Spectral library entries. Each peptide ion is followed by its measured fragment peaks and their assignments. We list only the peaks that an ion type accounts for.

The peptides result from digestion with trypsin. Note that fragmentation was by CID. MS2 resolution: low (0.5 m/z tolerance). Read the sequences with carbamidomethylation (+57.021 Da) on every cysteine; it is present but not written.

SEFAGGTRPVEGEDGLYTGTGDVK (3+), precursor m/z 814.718
576.22 : 49 [y6]
577.13 : 17 [y6 isotope]
677.37 : 52 [y7]
678.30 : 20 [y7 isotope]
717.03 : 100 [b14 2+]
745.68 : 41 [b15 2+]
778.29 : 39 [a8]
801.96 : 88 [b16 2+]
840.41 : 92 [y8]
883.89 : 41 [b17 2+]
933.96 : 48 [b18 2+]
1002.53 : 16 [b10]
1004.68 : 86 [y20 2+]
1010.43 : 30 [y10]
1113.84 : 52 [y22 2+]
Confidence in the match: very strong, 99%